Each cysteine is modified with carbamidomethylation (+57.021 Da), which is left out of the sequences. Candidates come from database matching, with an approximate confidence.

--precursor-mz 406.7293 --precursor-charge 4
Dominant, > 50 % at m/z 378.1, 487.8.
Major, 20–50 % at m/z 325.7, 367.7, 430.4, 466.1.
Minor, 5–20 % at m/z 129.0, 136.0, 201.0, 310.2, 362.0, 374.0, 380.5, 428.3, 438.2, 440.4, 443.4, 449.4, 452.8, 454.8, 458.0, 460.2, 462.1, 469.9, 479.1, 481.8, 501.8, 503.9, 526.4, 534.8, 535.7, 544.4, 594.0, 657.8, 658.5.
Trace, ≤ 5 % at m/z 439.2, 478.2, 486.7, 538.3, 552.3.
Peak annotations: {"136.0": "Y immonium", "201.0": "a2", "310.2": "y2", "325.7": "b8(3+) or y5(2+)", "430.4": "b7(2+)", "438.2": "y3", "439.2": "y3 iso1", "466.1": "y11(3+)", "481.8": "b12(3+)", "487.8": "b8(2+)", "503.9": "y12(3+)", "544.4": "b9(2+)", "594.0": "b10(2+)"}
Best candidate: DLRFGNRDLVKKY
Estimated probability: 99%
Alternative assignments: none found
Mods: none | Elemental formula: C73H118N22O20 | Monoisotopic mass: 1622.8893 Da | Share of listed intensity explained: 49% | Cleavages seen: 8 of 12 | Protein's organism: Schizosaccharomyces pombe | Neutral mass: 1622.888 Da

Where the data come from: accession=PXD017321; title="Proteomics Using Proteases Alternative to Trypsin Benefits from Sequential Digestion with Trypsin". Material from Schizosaccharomyces pombe OY26 was analysed. Conditions of this sample: strain: oy26; material: whole cell lysate; extract: in-gel digest with AspN. Cleavage enzyme: Asp-N. Instrument and fragmentation method: LTQ Orbitrap Elite, CID. The fragment scans are low resolution (about ±0.5 m/z).